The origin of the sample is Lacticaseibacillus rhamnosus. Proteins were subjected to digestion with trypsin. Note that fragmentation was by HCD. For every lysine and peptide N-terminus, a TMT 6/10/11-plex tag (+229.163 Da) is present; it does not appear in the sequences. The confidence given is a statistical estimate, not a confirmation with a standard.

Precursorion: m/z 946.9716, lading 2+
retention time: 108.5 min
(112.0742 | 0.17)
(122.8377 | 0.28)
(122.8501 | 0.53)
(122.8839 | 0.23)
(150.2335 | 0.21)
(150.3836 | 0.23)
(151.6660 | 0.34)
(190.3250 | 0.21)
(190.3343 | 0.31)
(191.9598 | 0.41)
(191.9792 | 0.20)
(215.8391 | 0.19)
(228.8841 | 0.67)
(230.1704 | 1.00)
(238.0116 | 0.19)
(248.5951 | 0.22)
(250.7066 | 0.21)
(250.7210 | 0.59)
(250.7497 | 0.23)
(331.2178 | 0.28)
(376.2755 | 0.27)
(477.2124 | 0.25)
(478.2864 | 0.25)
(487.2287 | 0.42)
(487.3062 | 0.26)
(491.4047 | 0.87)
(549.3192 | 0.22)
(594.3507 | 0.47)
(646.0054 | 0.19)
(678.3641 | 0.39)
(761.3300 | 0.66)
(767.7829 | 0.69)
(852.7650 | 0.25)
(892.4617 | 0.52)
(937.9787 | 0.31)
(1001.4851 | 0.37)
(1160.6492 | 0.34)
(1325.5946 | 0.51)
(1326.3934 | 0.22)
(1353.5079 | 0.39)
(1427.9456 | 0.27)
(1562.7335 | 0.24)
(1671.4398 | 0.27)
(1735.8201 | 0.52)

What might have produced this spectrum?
{"TFAEVDYEDMSK": "confident, 99%"}

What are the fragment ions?
mz,ion
230.17,cleaved tag
331.22,b1
376.28,y1
478.29,b2
549.32,b3
594.35,y3
678.36,b4
892.46,b6
937.98,precursor-H2O 2+
1001.49,y6
1562.73,y11

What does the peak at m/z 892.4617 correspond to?
m/z 892.4617 corresponds to b6, i.e. the first 6 residues (TFAEVD), charge 1+.